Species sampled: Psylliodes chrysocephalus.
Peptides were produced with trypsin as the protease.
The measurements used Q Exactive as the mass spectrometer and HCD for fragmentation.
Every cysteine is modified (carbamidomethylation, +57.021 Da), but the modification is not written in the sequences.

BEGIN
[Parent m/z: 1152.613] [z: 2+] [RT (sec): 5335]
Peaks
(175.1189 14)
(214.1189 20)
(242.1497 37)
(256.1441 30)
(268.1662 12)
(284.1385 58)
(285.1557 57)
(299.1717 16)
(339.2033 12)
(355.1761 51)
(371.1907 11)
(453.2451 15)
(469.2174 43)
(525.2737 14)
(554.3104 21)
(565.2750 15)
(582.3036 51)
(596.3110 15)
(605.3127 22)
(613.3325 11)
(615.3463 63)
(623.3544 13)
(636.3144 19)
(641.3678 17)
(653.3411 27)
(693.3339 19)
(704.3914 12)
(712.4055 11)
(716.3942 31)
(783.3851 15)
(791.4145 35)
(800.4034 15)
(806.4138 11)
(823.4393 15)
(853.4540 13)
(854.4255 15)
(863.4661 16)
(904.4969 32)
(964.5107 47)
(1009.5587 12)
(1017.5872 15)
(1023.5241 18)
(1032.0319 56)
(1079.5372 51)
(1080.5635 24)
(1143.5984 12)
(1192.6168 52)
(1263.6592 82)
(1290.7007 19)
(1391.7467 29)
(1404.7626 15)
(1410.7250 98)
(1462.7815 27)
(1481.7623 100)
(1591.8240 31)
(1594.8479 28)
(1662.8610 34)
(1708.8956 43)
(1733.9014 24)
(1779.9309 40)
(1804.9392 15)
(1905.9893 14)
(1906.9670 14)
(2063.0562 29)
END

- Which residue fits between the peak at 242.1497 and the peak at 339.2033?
  The gap amounts to 97.0536; the matching residue is proline (P) at residue mass 97.0528.

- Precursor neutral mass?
  2303.211 Da, i.e. (m/z − 1.00728) × 2.

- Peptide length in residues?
  The peptide has 20 residues.

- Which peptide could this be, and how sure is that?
  LQPWANLAFALDTFTPELTR - 90%

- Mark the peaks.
  1481.7623 y13; 1410.7250 y12; 1263.6592 y11; 615.3463 y5; 284.1385 int. PW; 1032.0319 y18²⁺; 1192.6168 y10; 1079.5372 y9; 355.1761 int. PWA; 582.3036 int. PWANL; 964.5107 y8; 469.2174 int. PWAN; 1708.8956 y15; 1779.9309 y16; 242.1497 b2; 716.3942 y6; 256.1441 int. PW-CO; 2063.0562 y18; 1594.8479 y14; 653.3411 int. PWANLA; 693.3339 b6-NH3; 299.1717 int. ANL; 863.4661 y7; 823.4393 b7; 175.1189 y1; 1143.5984 p-H2O²⁺; 339.2033 b3; 806.4138 b7-NH3